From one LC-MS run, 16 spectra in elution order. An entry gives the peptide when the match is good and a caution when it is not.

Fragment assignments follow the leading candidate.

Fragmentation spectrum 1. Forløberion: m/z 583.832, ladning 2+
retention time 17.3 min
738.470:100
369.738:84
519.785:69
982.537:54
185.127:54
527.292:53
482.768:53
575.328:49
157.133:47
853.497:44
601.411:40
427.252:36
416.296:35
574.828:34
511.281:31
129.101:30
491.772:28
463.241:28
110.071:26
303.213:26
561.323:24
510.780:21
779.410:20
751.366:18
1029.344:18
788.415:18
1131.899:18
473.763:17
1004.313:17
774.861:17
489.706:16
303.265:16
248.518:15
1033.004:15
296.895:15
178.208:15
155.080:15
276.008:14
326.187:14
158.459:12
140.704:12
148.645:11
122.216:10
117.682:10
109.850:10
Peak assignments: 303.213 y2 +RK | 416.296 y3 +I | 601.411 y4 +K[+57.0215] | 738.470 y5 +H | 369.738 y5²⁺ | 853.497 y6 +D | 427.252 y6²⁺ | 982.537 y7 +E | 491.772 y7²⁺ | 527.292 y8²⁺ +A | 185.127 b2 +LA | 751.366 b6 | 510.780 b8²⁺ +IR | 129.101 y1-H2O | 482.768 y7-H2O²⁺ | 157.133 a2 | 574.828 prec-H2O²⁺ | 110.071 H immonium | 575.328 prec-H2O²⁺ M+1
Shortlist:
#1 LAEDHK[+57.0215]IRK | 0.70
#2 something unlisted | 0.30

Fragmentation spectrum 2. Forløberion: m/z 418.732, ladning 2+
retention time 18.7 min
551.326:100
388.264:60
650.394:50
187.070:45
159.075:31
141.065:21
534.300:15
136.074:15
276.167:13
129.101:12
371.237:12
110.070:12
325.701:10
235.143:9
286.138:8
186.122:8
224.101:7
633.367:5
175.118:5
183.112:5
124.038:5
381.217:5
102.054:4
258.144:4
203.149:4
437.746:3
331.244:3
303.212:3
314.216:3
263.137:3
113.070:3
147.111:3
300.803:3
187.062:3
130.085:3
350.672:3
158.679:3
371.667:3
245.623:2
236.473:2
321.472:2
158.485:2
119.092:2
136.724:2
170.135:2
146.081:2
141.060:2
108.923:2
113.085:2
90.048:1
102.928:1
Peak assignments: 175.118 y1 +R | 331.244 y2 +K[+28.0313] | 388.264 y3 +G | 551.326 y4 +Y | 276.167 y4²⁺ | 650.394 y5 +V | 325.701 y5²⁺ | 187.070 b2 +GE | 286.138 b3 +V | 314.216 y2-NH3 | 371.237 y3-NH3 | 534.300 y4-NH3 | 633.367 y5-NH3 | 381.217 y6-H2O²⁺ | 159.075 a2 | 258.144 a3 | 235.143 int(VY-CO) | 263.137 int(VY) | 102.054 E immonium | 136.074 Y immonium
Shortlist:
#1 GEVYGK[+28.0313]R | 0.45
#2 GEVYGKR[+28.0313] | 0.40
Too few site-determining ions to place the modification firmly.

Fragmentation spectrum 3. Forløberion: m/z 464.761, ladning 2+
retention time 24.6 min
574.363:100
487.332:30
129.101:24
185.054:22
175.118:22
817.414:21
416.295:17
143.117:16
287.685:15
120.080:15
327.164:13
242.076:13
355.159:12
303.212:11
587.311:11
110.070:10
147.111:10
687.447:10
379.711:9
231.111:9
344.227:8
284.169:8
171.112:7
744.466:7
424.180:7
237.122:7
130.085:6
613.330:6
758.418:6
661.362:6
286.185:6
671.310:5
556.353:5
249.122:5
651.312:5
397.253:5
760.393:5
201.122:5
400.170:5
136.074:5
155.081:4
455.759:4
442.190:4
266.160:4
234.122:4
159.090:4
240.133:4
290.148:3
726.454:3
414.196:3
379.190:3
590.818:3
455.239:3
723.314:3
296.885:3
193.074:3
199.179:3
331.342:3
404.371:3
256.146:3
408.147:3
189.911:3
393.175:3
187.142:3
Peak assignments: 175.118 y1 +R | 303.212 y2 +K | 416.295 y3 +I | 487.332 y4 +A | 574.363 y5 +S | 287.685 y5²⁺ | 687.447 y6 +L | 344.227 y6²⁺ | 744.466 y7 +G | 185.054 b2 +SD[-18.0106] | 242.076 b3 +G | 355.159 b4 +L | 442.190 b5 +S | 286.185 y2-NH3 | 556.353 y5-H2O | 726.454 y7-H2O | 424.180 b5-H2O | 327.164 a4 | 414.196 a5 | 455.759 prec-H2O²⁺ | 143.117 int(GL-CO) | 171.112 int(GL) | 201.122 int(LS)
Shortlist:
#1 SD[-18.0106]GLSAIKR | 0.65
#2 S[-18.0106]DGLSAIKR | 0.25
Too few site-determining ions to place the modification firmly.

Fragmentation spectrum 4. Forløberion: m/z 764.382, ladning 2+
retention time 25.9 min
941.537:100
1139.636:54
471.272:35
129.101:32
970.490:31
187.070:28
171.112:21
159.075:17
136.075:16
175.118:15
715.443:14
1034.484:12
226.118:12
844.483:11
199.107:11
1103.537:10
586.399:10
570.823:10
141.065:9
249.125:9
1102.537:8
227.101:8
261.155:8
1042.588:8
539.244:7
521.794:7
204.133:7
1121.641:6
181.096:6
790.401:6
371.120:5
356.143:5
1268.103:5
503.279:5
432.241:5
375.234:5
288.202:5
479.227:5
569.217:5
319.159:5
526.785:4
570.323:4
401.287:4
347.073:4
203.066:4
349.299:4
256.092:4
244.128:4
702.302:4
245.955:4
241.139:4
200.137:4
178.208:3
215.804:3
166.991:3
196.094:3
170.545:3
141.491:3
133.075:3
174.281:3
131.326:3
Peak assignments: 175.118 y1 +R | 288.202 y2 +L | 401.287 y3 +L | 586.399 y4 +K[+57.0215] | 715.443 y5 +E | 844.483 y6 +E | 941.537 y7 +P | 471.272 y7²⁺ | 1042.588 y8 +T | 521.794 y8²⁺ | 1139.636 y9 +P | 570.323 y9²⁺ | 187.070 b2 +GE | 256.092 b3-H2O | 371.120 b4-H2O | 569.217 b6-H2O | 159.075 a2 | 171.112 int(PT-CO) | 181.096 int(PT-H2O) | 199.107 int(PT) | 203.066 int(SD) | 227.101 int(PE) | 356.143 int(PEE)
Shortlist:
#1 GESDPTPEEK[+57.0215]LLR | 0.75
#2 something unlisted | 0.25

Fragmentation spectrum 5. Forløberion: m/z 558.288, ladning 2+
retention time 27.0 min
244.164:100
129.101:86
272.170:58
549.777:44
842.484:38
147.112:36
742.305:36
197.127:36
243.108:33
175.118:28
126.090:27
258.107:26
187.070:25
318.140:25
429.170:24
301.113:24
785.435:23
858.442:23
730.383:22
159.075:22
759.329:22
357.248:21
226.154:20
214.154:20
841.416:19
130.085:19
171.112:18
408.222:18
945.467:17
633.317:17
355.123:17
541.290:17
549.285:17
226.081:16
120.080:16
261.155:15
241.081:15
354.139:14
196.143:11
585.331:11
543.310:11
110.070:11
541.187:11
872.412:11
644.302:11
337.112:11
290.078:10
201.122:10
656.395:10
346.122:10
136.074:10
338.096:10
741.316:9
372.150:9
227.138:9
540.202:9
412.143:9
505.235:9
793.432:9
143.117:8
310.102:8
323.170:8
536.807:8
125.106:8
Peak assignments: 147.112 y1 +K | 244.164 y2 +P | 357.248 y3 +L | 543.310 y5 +AD | 656.395 y6 +I | 785.435 y7 +E | 945.467 y8 +C[+57.0215] | 171.112 b1 +[+42.0106]-K | 644.302 b5 | 759.329 b6 +D | 872.412 b7 +L | 129.101 y1-H2O | 130.085 y1-NH3 | 226.154 y2-H2O | 227.138 y2-NH3 | 741.316 b6-H2O | 742.305 b6-NH3 | 143.117 a1 | 549.285 prec-H2O²⁺ | 549.777 prec-NH3²⁺
Shortlist:
#1 [+42.0106]-KC[+57.0215]EIADLPK | 0.90
Mods: acetylation on the N-terminus and carbamidomethylation on C2 | Elemental formula: C48H82N12O16S

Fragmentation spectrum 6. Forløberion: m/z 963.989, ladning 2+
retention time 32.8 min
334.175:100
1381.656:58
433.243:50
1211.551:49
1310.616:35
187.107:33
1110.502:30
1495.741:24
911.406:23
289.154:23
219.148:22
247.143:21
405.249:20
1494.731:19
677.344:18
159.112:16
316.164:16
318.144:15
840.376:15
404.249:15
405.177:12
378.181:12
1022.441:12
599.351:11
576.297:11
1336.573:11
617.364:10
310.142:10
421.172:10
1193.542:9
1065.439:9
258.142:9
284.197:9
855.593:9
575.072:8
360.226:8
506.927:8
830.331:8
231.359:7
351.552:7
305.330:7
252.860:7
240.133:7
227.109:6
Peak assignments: 404.249 y3 +KEK | 576.297 y5 +GD | 677.344 y6 +T | 840.376 y7 +M[+31.9898] | 911.406 y8 +A | 1110.502 y10 +AQ | 1211.551 y11 +T | 1310.616 y12 +V | 1381.656 y13 +A | 1494.731 y14 +I | 187.107 b2 +SV | 334.175 b3 +F | 433.243 b4 +V | 617.364 b6 +IA | 258.142 y2-H2O | 1022.441 y9-NH3 | 1193.542 y11-H2O | 316.164 b3-H2O | 599.351 b6-H2O | 159.112 a2 | 405.249 a4 | 219.148 int(VF-CO) | 247.143 int(VF) | 284.197 int(VIA) | 360.226 int(FVI) | 1495.741 y14 M+1
Shortlist:
#1 SVFVIAVTAQAM[+31.9898]TGDKEK | 0.90
Mods: dioxidation on M12 | Elemental formula: C83H139N21O29S

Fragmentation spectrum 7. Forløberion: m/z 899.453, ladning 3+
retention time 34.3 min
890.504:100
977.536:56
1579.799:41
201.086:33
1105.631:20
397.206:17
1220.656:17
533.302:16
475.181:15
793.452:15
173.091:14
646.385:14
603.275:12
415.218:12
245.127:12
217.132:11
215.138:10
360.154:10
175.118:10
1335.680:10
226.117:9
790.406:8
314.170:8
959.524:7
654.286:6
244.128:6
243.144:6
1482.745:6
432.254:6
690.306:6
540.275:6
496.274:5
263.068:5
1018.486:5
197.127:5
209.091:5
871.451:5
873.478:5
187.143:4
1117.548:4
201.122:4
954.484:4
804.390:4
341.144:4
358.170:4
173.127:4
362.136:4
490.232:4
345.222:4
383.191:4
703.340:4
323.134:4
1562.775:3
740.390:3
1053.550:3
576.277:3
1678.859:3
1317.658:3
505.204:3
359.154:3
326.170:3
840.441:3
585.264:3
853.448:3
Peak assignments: 175.118 y1 +R | 345.222 y3 +GI | 432.254 y4 +S | 533.302 y5 +T | 646.385 y6 +I | 793.452 y7 +F | 890.504 y8 +P | 977.536 y9 +S | 1105.631 y10 +K | 1220.656 y11 +D | 1335.680 y12 +D | 1482.745 y13 +F | 1579.799 y14 +P | 790.406 y14²⁺ | 1678.859 y15 +V | 201.086 b2 +AE | 314.170 b3 +I | 415.218 b4 +T | 871.451 b8 | 1018.486 b9 +M[+15.9949] | 1117.548 b10 +V | 873.478 y8-NH3 | 959.524 y9-H2O | 1562.775 y14-NH3 | 397.206 b4-H2O | 496.274 b5-H2O | 954.484 b9-CH4SO | 1053.550 b10-CH4SO | 173.091 a2 | 173.127 int(TV-CO) | 187.143 int(IT-CO) | 197.127 int(VP) | 201.122 int(TV) | 215.138 int(IT) | 217.132 int(PF-CO) | 243.144 int(NK) | 244.128 int(KN[+0.9840]) | 245.127 int(PF) | 263.068 int(N[+0.9840]M[+15.9949]) | 358.170 int(NKN[+0.9840]) | 359.154 int(DDK) | 360.154 int(PFD) | 362.136 int(N[+0.9840]M[+15.9949]V) | 475.181 int(PFDD) | 490.232 int(KN[+0.9840]M[+15.9949]V) | 505.204 int(NKN[+0.9840]M[+15.9949]) | 603.275 int(PFDDK) | 690.306 int(PFDDKS)
Shortlist:
#1 AEITVNKN[+0.9840]M[+15.9949]VPFDDKSPFITSGIR | 0.60
#2 AEITVN[+0.9840]KNM[+15.9949]VPFDDKSPFITSGIR | 0.35
Too few site-determining ions to place the modification firmly.

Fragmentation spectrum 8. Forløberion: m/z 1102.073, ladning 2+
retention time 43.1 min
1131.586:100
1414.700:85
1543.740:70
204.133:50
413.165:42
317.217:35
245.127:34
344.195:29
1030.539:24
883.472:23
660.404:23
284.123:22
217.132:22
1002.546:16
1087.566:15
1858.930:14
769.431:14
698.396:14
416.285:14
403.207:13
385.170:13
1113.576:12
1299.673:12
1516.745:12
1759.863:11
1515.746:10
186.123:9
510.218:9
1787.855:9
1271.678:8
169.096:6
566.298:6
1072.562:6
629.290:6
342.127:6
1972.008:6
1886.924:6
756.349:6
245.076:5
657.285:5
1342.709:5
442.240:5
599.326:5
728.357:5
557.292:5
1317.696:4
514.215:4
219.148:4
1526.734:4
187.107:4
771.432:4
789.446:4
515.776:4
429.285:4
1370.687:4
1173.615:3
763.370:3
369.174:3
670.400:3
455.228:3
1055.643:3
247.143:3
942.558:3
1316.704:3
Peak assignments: nothing assigned
Shortlist: no confident match

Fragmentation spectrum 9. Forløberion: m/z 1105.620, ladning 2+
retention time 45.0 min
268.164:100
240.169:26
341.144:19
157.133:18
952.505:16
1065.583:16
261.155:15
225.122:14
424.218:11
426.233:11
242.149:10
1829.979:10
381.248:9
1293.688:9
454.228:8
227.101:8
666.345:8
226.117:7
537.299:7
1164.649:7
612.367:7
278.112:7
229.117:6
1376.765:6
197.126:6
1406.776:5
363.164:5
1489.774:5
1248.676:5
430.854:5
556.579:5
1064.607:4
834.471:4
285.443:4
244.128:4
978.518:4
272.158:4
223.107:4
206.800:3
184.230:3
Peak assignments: 261.155 y2 +NK | 424.218 y3 +Y | 537.299 y4 +L | 666.345 y5 +E | 1248.676 y10 | 1376.765 y11 +K | 1829.979 y15 | 268.164 b2 +[+26.0157]-LQ | 381.248 b3 +I | 834.471 b7 | 244.128 y2-NH3 | 240.169 a2 | 227.101 int(PE) | 229.117 int(VE) | 242.149 int(QI) | 278.112 int(YN) | 341.144 int(PEN) | 454.228 int(IPEN)
Shortlist:
#1 [+26.0157]-LQIPENIKEQLIVELYNK | 0.40
#2 something unlisted | 0.60

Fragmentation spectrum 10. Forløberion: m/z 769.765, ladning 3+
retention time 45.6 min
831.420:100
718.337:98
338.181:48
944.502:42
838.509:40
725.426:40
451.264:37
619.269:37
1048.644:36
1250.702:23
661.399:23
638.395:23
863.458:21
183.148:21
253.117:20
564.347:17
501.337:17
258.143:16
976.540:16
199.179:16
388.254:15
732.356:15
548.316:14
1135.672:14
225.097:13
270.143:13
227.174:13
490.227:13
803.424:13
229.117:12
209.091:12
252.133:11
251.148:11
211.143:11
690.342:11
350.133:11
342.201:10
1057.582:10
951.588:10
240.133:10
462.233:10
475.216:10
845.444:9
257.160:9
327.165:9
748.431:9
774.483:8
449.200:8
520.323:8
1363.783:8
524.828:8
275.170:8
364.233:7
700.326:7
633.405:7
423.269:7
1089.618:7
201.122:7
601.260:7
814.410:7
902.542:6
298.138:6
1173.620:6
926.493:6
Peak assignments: 275.170 y2 +QK | 388.254 y3 +I | 501.337 y4 +L | 638.395 y5 +H | 725.426 y6 +S | 838.509 y7 +I | 951.588 y8 +I | 1048.644 y9 +P | 524.828 y9²⁺ | 1135.672 y10 +S | 1250.702 y11 +D | 1363.783 y12 +L | 270.143 b2 +[+26.0157]-DK | 327.165 b3 +G | 490.227 b4 +Y | 619.269 b5 +E | 718.337 b6 +V | 831.420 b7 +L | 944.502 b8 +L | 1057.582 b9 +L | 257.160 y2-H2O | 258.143 y2-NH3 | 252.133 b2-H2O | 253.117 b2-NH3 | 601.260 b5-H2O | 700.326 b6-H2O | 926.493 b8-H2O | 462.233 a4 | 690.342 a6 | 803.424 a7 | 183.148 int(PI-CO) | 199.179 int(LL-CO) | 201.122 int(IS) | 211.143 int(PI) | 225.097 int(SH) | 227.174 int(LL) | 229.117 int(EV) | 251.148 int(HL) | 338.181 int(ISH) | 342.201 int(EVL) | 350.133 int(GYE) | 364.233 int(HLI) | 449.200 int(GYEV) | 451.264 int(IISH) | 548.316 int(PIISH) | 661.399 int(PIISHL)
Shortlist:
#1 [+26.0157]-DKGYEVLLLDSPIISHLIQK | 0.90
Mods: an acetaldehyde adduct on the N-terminus

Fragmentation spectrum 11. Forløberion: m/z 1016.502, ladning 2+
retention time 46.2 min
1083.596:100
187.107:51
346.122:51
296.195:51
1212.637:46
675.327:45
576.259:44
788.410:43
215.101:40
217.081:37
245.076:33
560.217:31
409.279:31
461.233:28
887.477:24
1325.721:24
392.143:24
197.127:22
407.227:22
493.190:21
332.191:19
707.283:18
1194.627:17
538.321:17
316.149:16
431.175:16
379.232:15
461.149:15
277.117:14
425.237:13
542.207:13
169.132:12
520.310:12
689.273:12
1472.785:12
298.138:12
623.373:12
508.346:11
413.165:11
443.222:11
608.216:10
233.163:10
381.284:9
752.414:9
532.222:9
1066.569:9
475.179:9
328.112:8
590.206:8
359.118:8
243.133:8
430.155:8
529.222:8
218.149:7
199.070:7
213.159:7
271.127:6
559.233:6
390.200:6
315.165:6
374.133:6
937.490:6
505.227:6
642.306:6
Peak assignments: 218.149 y2 +AK | 332.191 y3 +N | 461.233 y4 +E | 576.259 y5 +D | 675.327 y6 +V | 788.410 y7 +I | 887.477 y8 +V | 1083.596 y10 +PV | 1212.637 y11 +E | 1325.721 y12 +I | 1472.785 y13 +F | 215.101 b2 +DV | 316.149 b3 +T | 431.175 b4 +D | 560.217 b5 +E | 707.283 b6 +F | 315.165 y3-NH3 | 443.222 y4-H2O | 559.233 y5-NH3 | 1066.569 y10-NH3 | 1194.627 y11-H2O | 298.138 b3-H2O | 413.165 b4-H2O | 542.207 b5-H2O | 689.273 b6-H2O | 187.107 a2 | 532.222 a5 | 169.132 int(PV-CO) | 197.127 int(PV) | 199.070 int(TD-H2O) | 213.159 int(VI) | 217.081 int(TD) | 243.133 int(IE) | 245.076 int(DE) | 277.117 int(EF) | 296.195 int(PVV) | 328.112 int(TDE-H2O) | 346.122 int(TDE) | 359.118 int(DEN) | 374.133 int(DEF-H2O) | 390.200 int(EFI) | 392.143 int(DEF) | 409.279 int(PVVI) | 425.237 int(EPVV) | 430.155 int(DENA) | 493.190 int(TDEF) | 505.227 int(DEFI) | 508.346 int(PVVIV) | 623.373 int(PVVIVD)
Shortlist:
#1 DVTDEFIEPVVIVDENAK | 0.99
Mods: none | Elemental formula: C90H142N20O33

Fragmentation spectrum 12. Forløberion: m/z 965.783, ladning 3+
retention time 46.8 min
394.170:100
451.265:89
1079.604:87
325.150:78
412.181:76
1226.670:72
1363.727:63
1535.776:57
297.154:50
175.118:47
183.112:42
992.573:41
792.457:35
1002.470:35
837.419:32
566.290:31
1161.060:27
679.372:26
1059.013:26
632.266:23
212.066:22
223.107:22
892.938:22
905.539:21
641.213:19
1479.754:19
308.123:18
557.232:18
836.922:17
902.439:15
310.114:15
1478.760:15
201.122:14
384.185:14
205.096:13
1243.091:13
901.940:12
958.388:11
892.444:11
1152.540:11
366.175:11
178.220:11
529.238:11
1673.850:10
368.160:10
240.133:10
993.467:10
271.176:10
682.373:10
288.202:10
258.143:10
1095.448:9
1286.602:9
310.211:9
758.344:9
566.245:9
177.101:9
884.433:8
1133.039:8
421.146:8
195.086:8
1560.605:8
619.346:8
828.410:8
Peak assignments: 175.118 y1 +R | 288.202 y2 +L | 451.265 y3 +Y | 566.290 y4 +D | 679.372 y5 +I | 792.457 y6 +L | 905.539 y7 +L | 992.573 y8 +S | 1079.604 y9 +S | 1226.670 y10 +F | 1363.727 y11 +H | 682.373 y11²⁺ | 1478.760 y12 +D | 1535.776 y13 +G | 836.922 y14²⁺ +H | 1002.470 y17²⁺ +SDE | 1059.013 y18²⁺ +I | 1161.060 y20²⁺ +GF | 212.066 b3 +GN[-17.0265]G | 325.150 b4 +L | 412.181 b5 +S | 632.266 b7 +YG | 271.176 y2-NH3 | 828.410 y14-NH3²⁺ | 892.444 y15-H2O²⁺ | 993.467 y17-H2O²⁺ | 1152.540 y20-NH3²⁺ | 308.123 b4-NH3 | 394.170 b5-H2O | 557.232 b6-H2O | 297.154 a4 | 384.185 a5 | 177.101 int(GF-CO) | 183.112 int(LS-H2O) | 195.086 int(HG) | 201.122 int(LS) | 205.096 int(GF) | 240.133 int(GLS-H2O) | 258.143 int(GLS) | 310.114 int(HGD) | 368.160 int(YGF) | 837.419 y14²⁺ M+1 | 892.938 y15-H2O²⁺ M+1 | 1479.754 y12 M+1
Shortlist:
#1 GN[-17.0265]GLSYGFISDEHGDHFSSLLIDYLR | 0.70
#2 something unlisted | 0.30

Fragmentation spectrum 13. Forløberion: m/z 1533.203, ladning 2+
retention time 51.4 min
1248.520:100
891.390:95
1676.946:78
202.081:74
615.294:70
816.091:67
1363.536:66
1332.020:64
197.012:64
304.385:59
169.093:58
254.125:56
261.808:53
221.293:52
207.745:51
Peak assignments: 615.294 y4 | 891.390 y6 +FE | 1248.520 y10 | 1363.536 y11 +D | 202.081 b2 +SN
Shortlist:
#1 SNNLEISDIDALVLGFDGNADFENYYR at M+1 | 0.60
#2 something unlisted | 0.40

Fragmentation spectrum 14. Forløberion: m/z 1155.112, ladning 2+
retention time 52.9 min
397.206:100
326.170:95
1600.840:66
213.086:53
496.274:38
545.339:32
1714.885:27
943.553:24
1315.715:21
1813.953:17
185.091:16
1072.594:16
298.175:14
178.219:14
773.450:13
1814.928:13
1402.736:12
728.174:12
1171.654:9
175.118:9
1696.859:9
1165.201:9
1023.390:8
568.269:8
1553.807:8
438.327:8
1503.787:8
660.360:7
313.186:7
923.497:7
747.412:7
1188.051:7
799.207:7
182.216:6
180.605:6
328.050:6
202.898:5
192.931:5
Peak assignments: 175.118 y1 +R | 545.339 y5 | 660.360 y6 +D | 773.450 y7 +L | 943.553 y9 +GI | 1072.594 y10 +E | 1171.654 y11 +V | 1315.715 y13 +GS | 1402.736 y14 +S | 1503.787 y15 +T | 1600.840 y16 +P | 1714.885 y17 +N | 1813.953 y18 +V | 213.086 b2 +[+26.0157]-DA | 326.170 b3 +I | 397.206 b4 +A | 496.274 b5 +V | 1696.859 y17-H2O | 185.091 a2 | 298.175 a3 | 313.186 int(VVN)
Shortlist:
#1 [+26.0157]-DAIAVVNPTSGSVEGILDLSGLR | 0.90
Mods: an acetaldehyde adduct on the N-terminus

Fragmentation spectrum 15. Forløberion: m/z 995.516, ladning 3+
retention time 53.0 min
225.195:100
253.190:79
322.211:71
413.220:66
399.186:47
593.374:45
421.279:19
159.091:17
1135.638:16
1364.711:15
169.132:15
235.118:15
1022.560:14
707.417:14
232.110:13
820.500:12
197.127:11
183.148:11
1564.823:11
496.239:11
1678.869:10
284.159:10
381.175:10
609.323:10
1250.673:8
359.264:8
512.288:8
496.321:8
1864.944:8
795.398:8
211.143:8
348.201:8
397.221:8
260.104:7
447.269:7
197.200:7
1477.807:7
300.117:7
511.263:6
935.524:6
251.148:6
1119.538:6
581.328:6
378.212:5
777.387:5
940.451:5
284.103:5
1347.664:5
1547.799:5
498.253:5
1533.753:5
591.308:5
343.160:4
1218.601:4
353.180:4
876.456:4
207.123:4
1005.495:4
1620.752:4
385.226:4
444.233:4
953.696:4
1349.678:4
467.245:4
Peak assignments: 359.264 y3 +LVK | 496.321 y4 +H | 593.374 y5 +P | 707.417 y6 +N | 820.500 y7 +I | 935.524 y8 +D | 1022.560 y9 +S | 1135.638 y10 +L | 1250.673 y11 +D | 1364.711 y12 +N | 1477.807 y13 +L | 1564.823 y14 +S | 1678.869 y15 +N | 1864.944 y16 +W | 253.190 b2 +[+26.0157]-II | 413.220 b3 +C[+57.0215] | 512.288 b4 +V | 1547.799 y14-NH3 | 225.195 a2 | 385.226 a3 | 169.132 int(VP-CO) | 183.148 int(PI-CO) | 197.127 int(VP) | 207.123 int(PH-CO) | 211.143 int(PI) | 232.110 int(C[+57.0215]V-CO) | 235.118 int(PH) | 251.148 int(HL) | 260.104 int(C[+57.0215]V) | 284.159 int(PVS) | 300.117 int(SDP) | 343.160 int(LND) | 348.201 int(PHL) | 397.221 int(PIW) | 399.186 int(PVSD) | 447.269 int(PHLV) | 496.239 int(PVSDP) | 511.263 int(PIWN) | 609.323 int(PVSDPI) | 159.091 W immonium
Shortlist:
#1 [+26.0157]-IIC[+57.0215]VPVSDPIWNSLNDLSDINPHLVK | 0.85
#2 something unlisted | 0.15
Mods: an acetaldehyde adduct on the N-terminus and carbamidomethylation on C3

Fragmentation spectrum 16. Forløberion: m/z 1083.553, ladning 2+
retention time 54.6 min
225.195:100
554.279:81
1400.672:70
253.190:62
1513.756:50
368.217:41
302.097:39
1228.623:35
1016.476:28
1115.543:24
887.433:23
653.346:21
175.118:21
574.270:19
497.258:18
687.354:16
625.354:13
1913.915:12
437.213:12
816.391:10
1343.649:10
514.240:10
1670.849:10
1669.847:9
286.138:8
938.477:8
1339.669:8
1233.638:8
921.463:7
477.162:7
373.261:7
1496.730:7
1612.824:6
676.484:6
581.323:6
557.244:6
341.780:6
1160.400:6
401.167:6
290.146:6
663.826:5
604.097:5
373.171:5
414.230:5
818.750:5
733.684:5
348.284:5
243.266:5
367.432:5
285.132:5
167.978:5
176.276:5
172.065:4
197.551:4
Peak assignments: 175.118 y1 +R | 290.146 y2 +D | 437.213 y3 +F | 574.270 y4 +H | 687.354 y5 +I | 816.391 y6 +E | 887.433 y7 +A | 1016.476 y8 +E | 1115.543 y9 +V | 1228.623 y10 +L | 1343.649 y11 +D | 1400.672 y12 +G | 1513.756 y13 +L | 1612.824 y14 +V | 1669.847 y15 +G | 1913.915 y17 +DE | 253.190 b2 +[+26.0157]-II | 368.217 b3 +D | 497.258 b4 +E | 554.279 b5 +G | 653.346 b6 +V | 938.477 b9 +LGD | 557.244 y4-NH3 | 1496.730 y13-NH3 | 225.195 a2 | 625.354 a6 | 285.132 int(HF) | 286.138 int(EGV) | 302.097 int(DEG) | 401.167 int(DEGV) | 1670.849 y15 M+1
Shortlist:
#1 [+26.0157]-IIDEGVLGDLVEAEIHFDR | 0.90
Mods: an acetaldehyde adduct on the N-terminus

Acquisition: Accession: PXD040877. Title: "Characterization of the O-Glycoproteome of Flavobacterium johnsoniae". The sample derives from Flavobacterium johnsoniae UW101. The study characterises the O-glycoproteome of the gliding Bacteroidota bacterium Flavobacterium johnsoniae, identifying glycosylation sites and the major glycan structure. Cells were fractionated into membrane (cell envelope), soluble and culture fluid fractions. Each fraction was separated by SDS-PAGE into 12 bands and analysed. Conditions of this sample: strain: UW101; material: soluble fraction; extract: SDS-PAGE gel bands, trypsin digest. Proteins were digested with trypsin. The spectra were recorded on Orbitrap Fusion Lumos.